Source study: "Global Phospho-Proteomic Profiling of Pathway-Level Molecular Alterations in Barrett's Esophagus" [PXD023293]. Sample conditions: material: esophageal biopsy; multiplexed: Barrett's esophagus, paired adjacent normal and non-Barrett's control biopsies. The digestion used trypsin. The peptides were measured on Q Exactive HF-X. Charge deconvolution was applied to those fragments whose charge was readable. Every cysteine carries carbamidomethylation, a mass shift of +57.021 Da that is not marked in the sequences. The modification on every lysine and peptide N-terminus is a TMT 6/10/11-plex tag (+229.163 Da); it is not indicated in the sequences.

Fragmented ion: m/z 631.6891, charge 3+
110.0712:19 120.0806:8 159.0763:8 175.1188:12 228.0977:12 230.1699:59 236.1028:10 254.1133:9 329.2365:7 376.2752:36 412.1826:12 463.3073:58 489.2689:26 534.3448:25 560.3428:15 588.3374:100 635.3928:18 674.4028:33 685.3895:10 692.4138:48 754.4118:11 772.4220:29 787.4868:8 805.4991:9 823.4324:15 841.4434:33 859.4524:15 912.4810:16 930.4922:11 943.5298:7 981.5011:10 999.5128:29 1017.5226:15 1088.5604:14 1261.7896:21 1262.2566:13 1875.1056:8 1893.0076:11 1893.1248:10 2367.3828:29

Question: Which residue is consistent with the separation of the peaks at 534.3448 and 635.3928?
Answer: The gap equals 101.0480 and corresponds to threonine (T), which has a residue mass of 101.0477.

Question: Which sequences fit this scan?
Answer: VCVPSSASALGTASK
Conf.: 0.99
Lower-ranked matches: n/a

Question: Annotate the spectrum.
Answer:
int(SA): 159.0763
whole tag: 230.1699
b_1+: 329.2365
y_1+: 376.2752
y_2+: 463.3073
b_2+: 489.2689
y_3+: 534.3448
a_3+: 560.3428
b_3+: 588.3374
y_4+: 635.3928
y_5-H2O+: 674.4028
b_4+: 685.3895
y_5+: 692.4138
b_5-H2O+: 754.4118
b_5+: 772.4220
y_6-H2O+: 787.4868
y_6+: 805.4991
b_6-H2O+: 841.4434
b_6+: 859.4524
b_7-H2O+: 912.4810
b_7+: 930.4922
b_8-H2O+: 999.5128
b_8+: 1017.5226
b_9+: 1088.5604